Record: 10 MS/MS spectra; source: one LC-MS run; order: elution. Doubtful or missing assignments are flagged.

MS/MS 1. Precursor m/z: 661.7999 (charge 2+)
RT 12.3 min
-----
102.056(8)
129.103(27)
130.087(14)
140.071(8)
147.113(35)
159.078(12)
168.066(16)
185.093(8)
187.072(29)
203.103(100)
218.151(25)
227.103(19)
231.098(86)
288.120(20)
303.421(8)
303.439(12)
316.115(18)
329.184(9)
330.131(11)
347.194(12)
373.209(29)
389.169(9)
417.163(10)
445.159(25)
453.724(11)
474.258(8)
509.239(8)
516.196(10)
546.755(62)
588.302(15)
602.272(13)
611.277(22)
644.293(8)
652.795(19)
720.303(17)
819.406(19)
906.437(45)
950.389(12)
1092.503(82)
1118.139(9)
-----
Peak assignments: 147.11 (y1 +K), 373.21 (y3 +PE), 474.26 (y4 +T), 588.30 (y5 +N), 819.41 (y7 +CK), 906.44 (y8 +S), 453.72 (y8^2+), 1092.50 (y10 +GE), 546.76 (y10^2+), 611.28 (y11^2+ +E), 231.10 (b2 +TE), 288.12 (b3 +G), 417.16 (b4 +E), 950.39 (b9), 129.10 (y1-H2O), 130.09 (y1-NH3), 509.24 (y9-H2O^2+), 602.27 (y11-H2O^2+), 203.10 (a2), 389.17 (a4), 652.80 (p-H2O^2+), 159.08 (int(EG-CO)), 187.07 (int(EG)), 227.10 (int(PE)), 316.12 (int(EGE)), 102.06 (imm E)
Interpretation: TEGESCKNTPEK, probability 0.99
Modifications: none | Species: Bos taurus

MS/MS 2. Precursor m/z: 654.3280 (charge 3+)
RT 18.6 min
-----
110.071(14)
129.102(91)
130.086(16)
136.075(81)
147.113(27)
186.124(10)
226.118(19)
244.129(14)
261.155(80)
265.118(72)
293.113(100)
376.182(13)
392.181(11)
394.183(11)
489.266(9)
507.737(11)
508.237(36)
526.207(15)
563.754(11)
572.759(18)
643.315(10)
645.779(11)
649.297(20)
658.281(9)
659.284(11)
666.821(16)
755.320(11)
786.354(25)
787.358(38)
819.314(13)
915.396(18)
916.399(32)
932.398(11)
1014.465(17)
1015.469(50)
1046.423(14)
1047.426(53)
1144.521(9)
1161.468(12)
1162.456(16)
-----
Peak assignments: 643.32 (y5), 666.82 (y10^2+), 186.12 (b2 +GK), 110.07 (imm H)
Interpretation: GKWEKPFEMK[+57.0215]HTTER, probability 0.30

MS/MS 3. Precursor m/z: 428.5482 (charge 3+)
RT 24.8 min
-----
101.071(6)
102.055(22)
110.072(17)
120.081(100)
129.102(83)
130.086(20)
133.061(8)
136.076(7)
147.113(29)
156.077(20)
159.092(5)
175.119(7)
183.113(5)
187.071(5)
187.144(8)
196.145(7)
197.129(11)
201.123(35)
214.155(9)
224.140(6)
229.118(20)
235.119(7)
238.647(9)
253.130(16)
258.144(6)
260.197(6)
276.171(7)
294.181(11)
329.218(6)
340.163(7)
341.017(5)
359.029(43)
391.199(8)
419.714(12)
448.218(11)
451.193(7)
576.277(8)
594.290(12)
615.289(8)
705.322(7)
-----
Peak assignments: 147.11 (y1 +K), 294.18 (y2 +F), 594.29 (y4 +E[+57.0215]N), 276.17 (b2 +FK), 391.20 (b3 +D), 129.10 (y1-H2O), 130.09 (y1-NH3), 576.28 (y4-H2O), 705.32 (y5-H2O), 102.06 (imm E), 120.08 (imm F)
Interpretation: FKDLGEE[+57.0215]NFK, probability 0.60

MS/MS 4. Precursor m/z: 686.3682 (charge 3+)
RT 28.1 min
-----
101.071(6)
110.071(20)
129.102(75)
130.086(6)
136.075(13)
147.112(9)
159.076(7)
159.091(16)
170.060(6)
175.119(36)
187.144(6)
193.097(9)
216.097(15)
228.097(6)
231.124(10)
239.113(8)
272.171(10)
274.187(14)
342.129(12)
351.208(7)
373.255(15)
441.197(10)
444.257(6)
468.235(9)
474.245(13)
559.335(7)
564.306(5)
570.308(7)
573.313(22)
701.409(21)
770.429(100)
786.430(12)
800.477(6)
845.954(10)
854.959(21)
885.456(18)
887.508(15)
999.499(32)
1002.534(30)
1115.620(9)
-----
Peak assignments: 175.12 (y1 +R), 272.17 (y2 +P), 474.25 (y3 +W[+15.9949]), 573.31 (y4 +V), 701.41 (y5 +K), 351.21 (y5^2+), 800.48 (y6 +V), 887.51 (y7 +S), 444.26 (y7^2+), 1002.53 (y8 +D), 1115.62 (y9 +I), 786.43 (y13^2+), 854.96 (y14^2+ +H), 570.31 (y14^3+), 845.95 (y14-H2O^2+), 468.24 (b4-H2O), 193.10 (a2), 239.11 (int(HT)), 101.07 (imm Q), 110.07 (imm H), 136.08 (imm Y), 159.09 (imm W)
Interpretation: GYKHTLNQIDSVKVW[+15.9949]PR, probability 0.75

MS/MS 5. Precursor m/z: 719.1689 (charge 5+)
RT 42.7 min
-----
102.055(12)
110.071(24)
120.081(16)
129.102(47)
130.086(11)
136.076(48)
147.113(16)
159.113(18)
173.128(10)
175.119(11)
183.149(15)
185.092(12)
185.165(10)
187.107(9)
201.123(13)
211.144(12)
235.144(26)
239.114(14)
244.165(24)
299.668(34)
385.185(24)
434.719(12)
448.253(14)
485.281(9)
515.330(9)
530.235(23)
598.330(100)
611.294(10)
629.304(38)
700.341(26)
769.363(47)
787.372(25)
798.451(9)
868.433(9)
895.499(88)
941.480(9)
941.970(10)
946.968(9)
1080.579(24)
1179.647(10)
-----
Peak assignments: 175.12 (y1 +R), 485.28 (y5), 598.33 (y6 +P[+15.9949]), 299.67 (y6^2+), 798.45 (y8 +SI), 895.50 (y9 +P), 448.25 (y9^2+), 1080.58 (y11 +GQ), 1179.65 (y12 +V), 239.11 (b2 +HT), 530.24 (b5 +FSG), 629.30 (b6 +V), 700.34 (b7 +A), 787.37 (b8 +S), 611.29 (b6-H2O), 769.36 (b8-H2O), 385.19 (b8-H2O^2+), 868.43 (b9-H2O), 434.72 (b9-H2O^2+), 159.11 (int(SV-CO)), 173.13 (int(SI-CO)), 183.15 (int(PI-CO)), 185.09 (int(PS)), 187.11 (int(SV)), 201.12 (int(SI)), 211.14 (int(PI)), 102.06 (imm E), 110.07 (imm H), 120.08 (imm F)
Interpretation: HTFSGVASVESSSGEAFHVGKTPIVGQPSIP[+15.9949]GGPVR, probability 0.40

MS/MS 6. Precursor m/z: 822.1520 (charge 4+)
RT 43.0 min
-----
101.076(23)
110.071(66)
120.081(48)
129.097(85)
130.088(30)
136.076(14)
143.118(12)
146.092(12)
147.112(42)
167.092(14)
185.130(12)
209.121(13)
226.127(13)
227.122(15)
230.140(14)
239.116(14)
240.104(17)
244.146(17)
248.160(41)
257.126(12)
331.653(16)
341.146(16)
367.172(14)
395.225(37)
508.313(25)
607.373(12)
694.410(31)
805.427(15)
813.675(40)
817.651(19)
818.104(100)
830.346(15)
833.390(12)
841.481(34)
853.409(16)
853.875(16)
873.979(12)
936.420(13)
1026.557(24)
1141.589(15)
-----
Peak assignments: 147.11 (y1 +K), 248.16 (y2 +T), 395.23 (y3 +F), 508.31 (y4 +L), 607.37 (y5 +V), 694.41 (y6 +S), 841.48 (y7 +F), 1026.56 (y9 +GQ), 1141.59 (y10 +D), 873.98 (y15^2+), 257.13 (b2 +QQ), 130.09 (y1-NH3), 239.12 (b2-H2O), 341.15 (b3-NH3), 331.65 (b5-H2O^2+), 367.17 (b6-H2O^2+), 833.39 (b7-NH3), 830.35 (b14-NH3^2+), 936.42 (b16-NH3^2+), 817.65 (p-H2O^4+), 110.07 (imm H), 120.08 (imm F)
Interpretation: QQTQH[+57.0215]AVEGDC[+57.0215]DIHVLKQDGQFSVLFTK, probability 0.30

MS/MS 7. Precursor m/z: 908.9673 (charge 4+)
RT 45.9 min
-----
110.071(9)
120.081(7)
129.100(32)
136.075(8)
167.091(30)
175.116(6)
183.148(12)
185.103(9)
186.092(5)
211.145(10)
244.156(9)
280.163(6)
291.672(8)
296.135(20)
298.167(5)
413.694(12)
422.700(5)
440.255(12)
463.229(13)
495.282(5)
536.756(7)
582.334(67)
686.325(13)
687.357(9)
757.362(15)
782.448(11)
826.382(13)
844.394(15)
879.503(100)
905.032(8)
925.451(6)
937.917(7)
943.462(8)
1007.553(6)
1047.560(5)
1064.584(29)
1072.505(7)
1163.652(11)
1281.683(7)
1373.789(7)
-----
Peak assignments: 175.12 (y1 +R), 582.33 (y6), 291.67 (y6^2+), 782.45 (y8 +SI), 879.50 (y9 +P), 440.26 (y9^2+), 1007.55 (y10 +Q), 1064.58 (y11 +G), 1163.65 (y12 +V), 1373.79 (y14 +PI), 296.14 (b2 +H[+57.0215]T), 686.33 (b6), 757.36 (b7 +A), 844.39 (b8 +S), 422.70 (b8^2+), 943.46 (b9 +V), 1072.51 (b10 +E), 536.76 (b10^2+), 937.92 (b18^2+), 495.28 (y10-H2O^2+), 1047.56 (y11-NH3), 826.38 (b8-H2O), 413.69 (b8-H2O^2+), 925.45 (b9-H2O), 463.23 (b9-H2O^2+), 167.09 (a1), 183.15 (int(PI-CO)), 211.15 (int(PI)), 110.07 (imm H), 120.08 (imm F)
Interpretation: H[+57.0215]TFSGVASVESSSGEAFHVGKTPIVGQPSIPGGPVR, probability 0.30; [+57.0215]-HTFSGVASVESSSGEAFHVGKTPIVGQPSIPGGPVR, probability 0.05

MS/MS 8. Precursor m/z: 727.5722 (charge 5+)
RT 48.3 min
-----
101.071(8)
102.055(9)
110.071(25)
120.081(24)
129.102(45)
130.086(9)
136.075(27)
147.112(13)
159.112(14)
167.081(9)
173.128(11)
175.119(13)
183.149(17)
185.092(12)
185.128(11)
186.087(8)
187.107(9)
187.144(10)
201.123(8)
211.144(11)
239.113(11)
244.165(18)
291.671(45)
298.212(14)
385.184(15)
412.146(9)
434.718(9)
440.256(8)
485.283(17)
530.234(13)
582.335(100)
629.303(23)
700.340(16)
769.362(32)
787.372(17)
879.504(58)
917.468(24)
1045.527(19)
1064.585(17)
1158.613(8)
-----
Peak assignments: 175.12 (y1 +R), 485.28 (y5), 582.34 (y6 +P), 291.67 (y6^2+), 879.50 (y9 +PSI), 440.26 (y9^2+), 1064.59 (y11 +GQ), 239.11 (b2 +HT), 530.23 (b5 +FSG), 629.30 (b6 +V), 700.34 (b7 +A), 787.37 (b8 +S), 769.36 (b8-H2O), 385.18 (b8-H2O^2+), 434.72 (b9-H2O^2+), 159.11 (int(SV-CO)), 167.08 (int(PS-H2O)), 173.13 (int(SI-CO)), 183.15 (int(PI-CO)), 185.09 (int(PS)), 186.09 (int(GQ)), 187.11 (int(SV)), 201.12 (int(SI)), 211.14 (int(PI)), 101.07 (imm Q), 102.06 (imm E), 110.07 (imm H), 120.08 (imm F)
Interpretation: HTFSGVASVESSSGEAFHVGK[+58.0055]TPIVGQPSIPGGPVR, probability 0.30

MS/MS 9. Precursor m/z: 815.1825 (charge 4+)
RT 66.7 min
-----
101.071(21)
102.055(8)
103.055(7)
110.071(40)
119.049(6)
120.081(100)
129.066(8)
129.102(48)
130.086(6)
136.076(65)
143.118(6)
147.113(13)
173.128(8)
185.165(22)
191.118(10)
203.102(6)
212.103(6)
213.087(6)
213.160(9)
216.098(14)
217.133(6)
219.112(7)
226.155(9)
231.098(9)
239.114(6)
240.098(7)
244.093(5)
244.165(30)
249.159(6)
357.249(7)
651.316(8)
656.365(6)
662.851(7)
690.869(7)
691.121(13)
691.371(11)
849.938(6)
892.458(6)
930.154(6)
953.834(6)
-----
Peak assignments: 147.11 (y1 +K), 651.32 (y5), 849.94 (y13^2+), 213.16 (b2 +VL), 129.10 (y1-H2O), 130.09 (y1-NH3), 185.17 (a2), 102.06 (imm E), 120.08 (imm F), 136.08 (imm Y)
Interpretation: VLDPNTVFALVNYISFK[+57.0215]GKWEKPFEMK, probability 0.10; VLDPNTVFALVNYISFKGKWEK[+57.0215]PFEMK, probability 0.10; VLDPNTVFALVNYISFKGK[+57.0215]WEKPFEMK, probability 0.10

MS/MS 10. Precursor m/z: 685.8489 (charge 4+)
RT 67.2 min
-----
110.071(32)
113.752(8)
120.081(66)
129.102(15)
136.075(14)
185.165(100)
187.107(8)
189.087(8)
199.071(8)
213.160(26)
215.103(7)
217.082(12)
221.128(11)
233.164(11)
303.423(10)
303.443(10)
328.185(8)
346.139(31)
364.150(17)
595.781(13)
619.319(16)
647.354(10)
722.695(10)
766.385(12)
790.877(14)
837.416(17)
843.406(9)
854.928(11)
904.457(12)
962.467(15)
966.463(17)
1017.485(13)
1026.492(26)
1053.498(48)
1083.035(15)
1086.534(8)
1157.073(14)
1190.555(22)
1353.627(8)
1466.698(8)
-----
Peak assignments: 619.32 (y5), 766.39 (y6 +F), 837.42 (y7 +A), 966.46 (y8 +E), 1053.50 (y9 +S), 1190.56 (y10 +H), 595.78 (y10^2+), 1353.63 (y11 +Y), 1466.70 (y12 +L), 790.88 (y13^2+ +N), 854.93 (y14^2+ +K), 904.46 (y15^2+ +V), 1026.49 (y17^2+ +ED), 1083.04 (y18^2+ +L), 843.41 (y21^3+ +DTF), 213.16 (b2 +LV), 328.19 (b3 +D), 1017.49 (y17-H2O^2+), 185.17 (a2), 187.11 (int(VD-CO)), 189.09 (int(DT-CO)), 199.07 (int(DT-H2O)), 215.10 (int(VD)), 217.08 (int(DT)), 346.14 (int(DTF-H2O)), 364.15 (int(DTF)), 110.07 (imm H), 120.08 (imm F), 136.08 (imm Y)
Interpretation: LVDTFLEDVKNLYHSEAFSIN[-17.0265]FR, probability 0.70

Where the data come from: Species in the dataset: Homo sapiens and Mycobacterium tuberculosis H37Rv. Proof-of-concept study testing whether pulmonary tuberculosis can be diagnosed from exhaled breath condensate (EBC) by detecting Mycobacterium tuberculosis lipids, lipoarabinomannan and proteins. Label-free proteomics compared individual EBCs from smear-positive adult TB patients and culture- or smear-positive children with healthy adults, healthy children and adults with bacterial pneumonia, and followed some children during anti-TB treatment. Sample details: material: exhaled breath condensate; extract: total protein, trypsin digest. The proteins underwent trypsin digestion. Source instrument: Q Exactive HF-X.